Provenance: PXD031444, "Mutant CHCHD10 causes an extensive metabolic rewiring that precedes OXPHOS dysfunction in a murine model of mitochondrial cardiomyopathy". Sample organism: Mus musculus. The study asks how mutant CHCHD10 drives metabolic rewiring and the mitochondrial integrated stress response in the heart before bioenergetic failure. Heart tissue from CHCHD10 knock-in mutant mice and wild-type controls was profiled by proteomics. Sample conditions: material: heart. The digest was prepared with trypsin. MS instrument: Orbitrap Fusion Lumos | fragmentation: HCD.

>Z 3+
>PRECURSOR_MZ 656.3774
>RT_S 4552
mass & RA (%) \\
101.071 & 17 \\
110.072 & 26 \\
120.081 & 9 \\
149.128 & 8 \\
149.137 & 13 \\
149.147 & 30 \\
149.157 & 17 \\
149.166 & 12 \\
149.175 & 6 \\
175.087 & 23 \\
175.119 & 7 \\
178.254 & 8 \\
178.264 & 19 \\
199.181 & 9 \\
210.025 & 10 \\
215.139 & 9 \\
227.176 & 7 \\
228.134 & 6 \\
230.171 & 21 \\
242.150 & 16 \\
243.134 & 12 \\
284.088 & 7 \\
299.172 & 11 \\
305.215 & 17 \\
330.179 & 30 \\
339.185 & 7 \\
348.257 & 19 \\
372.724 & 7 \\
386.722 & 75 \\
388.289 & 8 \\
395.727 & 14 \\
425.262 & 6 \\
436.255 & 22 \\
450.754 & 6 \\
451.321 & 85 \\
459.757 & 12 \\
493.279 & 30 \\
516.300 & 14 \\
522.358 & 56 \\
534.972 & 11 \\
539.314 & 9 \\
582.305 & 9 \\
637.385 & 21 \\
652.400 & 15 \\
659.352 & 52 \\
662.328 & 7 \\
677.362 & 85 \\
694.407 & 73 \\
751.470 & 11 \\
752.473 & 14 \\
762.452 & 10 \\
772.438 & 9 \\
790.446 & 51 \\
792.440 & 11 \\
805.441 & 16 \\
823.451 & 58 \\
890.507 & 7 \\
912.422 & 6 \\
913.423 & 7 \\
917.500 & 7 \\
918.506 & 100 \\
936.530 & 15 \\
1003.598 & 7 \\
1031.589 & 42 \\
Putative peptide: [+304.2071]-MGPSLQLIEGDAK[+304.2071]
Estimated confidence: near certain
Formula: C74[13C]14H149N17[15N]4O26S | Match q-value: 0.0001 | Protein match: Conserved oligomeric Golgi complex subunit 4 (Cog4, Q8R1U1) | Residues: 80-92 | Order not fixed by the main ion series: P3-S4
Fragment annotation: 918.506 = b_6, 451.321 = y_1, 677.362 = b_4, 694.407 = y_4, 823.451 = y_5, 522.358 = y_2, 659.352 = b_4-H2O, 790.446 = b_5, 1031.589 = b_7, 493.279 = b_2, 436.255 = b_1, 637.385 = y_3, 305.215 = intact tag, 101.071 = imm(Q), 242.150 = LQ internal, 805.441 = y_5-H2O, 652.400 = PSLQLI internal, 936.530 = y_6, 243.134 = IE internal, 762.452 = a_5, 199.181 = LI-CO internal, 772.438 = b_5-H2O, 215.139 = IE-CO internal, 1003.598 = a_7, 890.507 = a_6, 227.176 = LI internal